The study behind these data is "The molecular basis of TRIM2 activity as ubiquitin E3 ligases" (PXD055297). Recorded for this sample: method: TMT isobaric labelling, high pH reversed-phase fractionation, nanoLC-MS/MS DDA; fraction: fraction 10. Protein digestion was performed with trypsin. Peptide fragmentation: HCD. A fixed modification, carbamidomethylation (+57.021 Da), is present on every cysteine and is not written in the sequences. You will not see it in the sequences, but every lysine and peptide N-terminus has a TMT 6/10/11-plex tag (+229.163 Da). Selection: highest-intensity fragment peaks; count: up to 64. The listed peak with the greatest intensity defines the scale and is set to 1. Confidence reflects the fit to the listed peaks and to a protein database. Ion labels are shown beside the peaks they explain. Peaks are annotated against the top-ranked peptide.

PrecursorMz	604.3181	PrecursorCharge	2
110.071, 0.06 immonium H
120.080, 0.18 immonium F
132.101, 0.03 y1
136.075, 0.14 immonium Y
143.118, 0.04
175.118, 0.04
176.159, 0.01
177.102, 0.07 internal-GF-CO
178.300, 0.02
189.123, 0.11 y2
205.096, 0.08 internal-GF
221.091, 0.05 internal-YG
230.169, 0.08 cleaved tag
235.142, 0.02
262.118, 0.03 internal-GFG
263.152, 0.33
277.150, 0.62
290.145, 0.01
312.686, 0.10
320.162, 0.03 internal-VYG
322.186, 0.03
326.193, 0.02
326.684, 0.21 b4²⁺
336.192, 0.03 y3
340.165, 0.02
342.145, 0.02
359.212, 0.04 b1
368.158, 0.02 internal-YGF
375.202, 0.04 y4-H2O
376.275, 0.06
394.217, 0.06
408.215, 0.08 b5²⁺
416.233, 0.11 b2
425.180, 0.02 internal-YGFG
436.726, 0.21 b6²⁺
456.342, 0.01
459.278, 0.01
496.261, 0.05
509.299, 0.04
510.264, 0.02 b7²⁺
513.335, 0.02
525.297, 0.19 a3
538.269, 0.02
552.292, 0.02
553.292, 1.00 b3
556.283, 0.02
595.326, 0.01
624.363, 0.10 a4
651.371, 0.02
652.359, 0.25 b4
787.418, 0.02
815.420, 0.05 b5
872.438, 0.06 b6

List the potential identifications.
#1 EGHVYGFGL 99%

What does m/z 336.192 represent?
At m/z 336.192: y3, corresponding to the last 3 residues (FGL), charge 1+.

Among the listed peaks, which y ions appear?
y1, y2 and y3.

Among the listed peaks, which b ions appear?
b1, b2, b3, b4, b5, b6 and b7.